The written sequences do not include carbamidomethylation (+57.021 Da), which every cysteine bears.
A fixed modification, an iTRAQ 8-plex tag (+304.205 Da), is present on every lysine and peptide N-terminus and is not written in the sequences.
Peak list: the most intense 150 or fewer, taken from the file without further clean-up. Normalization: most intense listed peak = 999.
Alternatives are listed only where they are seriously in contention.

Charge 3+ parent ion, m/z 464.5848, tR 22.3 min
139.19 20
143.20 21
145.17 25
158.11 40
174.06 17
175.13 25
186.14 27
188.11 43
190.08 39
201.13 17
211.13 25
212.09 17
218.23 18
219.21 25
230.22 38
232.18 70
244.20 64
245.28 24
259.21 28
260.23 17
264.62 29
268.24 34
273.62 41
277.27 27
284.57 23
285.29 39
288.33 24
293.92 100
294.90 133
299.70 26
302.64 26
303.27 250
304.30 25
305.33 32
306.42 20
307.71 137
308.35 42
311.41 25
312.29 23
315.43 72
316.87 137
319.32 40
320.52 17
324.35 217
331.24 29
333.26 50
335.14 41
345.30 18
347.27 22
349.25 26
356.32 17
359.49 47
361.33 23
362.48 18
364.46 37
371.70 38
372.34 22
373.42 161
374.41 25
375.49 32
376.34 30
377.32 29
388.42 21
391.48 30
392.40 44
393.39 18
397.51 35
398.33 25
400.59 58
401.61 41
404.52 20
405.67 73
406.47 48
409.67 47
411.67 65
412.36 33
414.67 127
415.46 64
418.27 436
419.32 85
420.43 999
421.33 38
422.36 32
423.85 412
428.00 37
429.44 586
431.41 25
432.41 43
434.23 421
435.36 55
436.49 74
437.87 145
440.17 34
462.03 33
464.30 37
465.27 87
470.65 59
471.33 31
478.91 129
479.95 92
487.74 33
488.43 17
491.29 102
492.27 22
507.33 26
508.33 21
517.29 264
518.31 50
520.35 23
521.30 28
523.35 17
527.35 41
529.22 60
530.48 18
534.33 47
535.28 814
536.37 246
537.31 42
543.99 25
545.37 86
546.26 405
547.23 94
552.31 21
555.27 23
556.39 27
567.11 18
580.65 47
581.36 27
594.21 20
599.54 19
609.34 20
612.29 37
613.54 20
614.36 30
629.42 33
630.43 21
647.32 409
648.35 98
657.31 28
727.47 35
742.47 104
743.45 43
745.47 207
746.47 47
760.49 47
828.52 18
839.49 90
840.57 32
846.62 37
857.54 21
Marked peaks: 175.13 y1 +R; 232.18 y2 +G; 303.27 y3 +A; 418.27 y4 +D; 546.26 y5 +Q; 647.32 y6 +T; 324.35 y6(2+); 760.49 y7 +L; 857.54 y8 +P; 429.44 y8(2+); 434.23 b1 +E; 535.28 b2 +T; 316.87 b3(2+) +P; 745.47 b4 +L; 373.42 b4(2+); 423.85 b5(2+) +T; 545.37 b7(2+) +QD; 839.49 y8-H2O; 420.43 y8-H2O(2+); 517.29 b2-H2O; 414.67 b5-H2O(2+); 478.91 b6-H2O(2+); 507.33 a2; 419.32 y4+i; 435.36 b1+i; 518.31 b2-H2O+i; 536.37 b2+i; 547.23 y5+i; 648.35 y6+i; 746.47 b4+i; 840.57 y8-H2O+i
Proposed peptides: {"ETPLTQDAGR": "near certain"}
Modifications: only the fixed ones; Chemical formula: C51[13C]7H98N17[15N]O21; Intensity explained: 61%; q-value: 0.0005; Order taken from the database: none

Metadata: The sample originates from Rattus rattus. The sample: material: INS-1E insulinoma cells; strain: INS-1E. Protease used: trypsin. Acquired on LTQ Orbitrap Velos with CID. Fragments were measured at unit resolution, so match them within 0.5 m/z.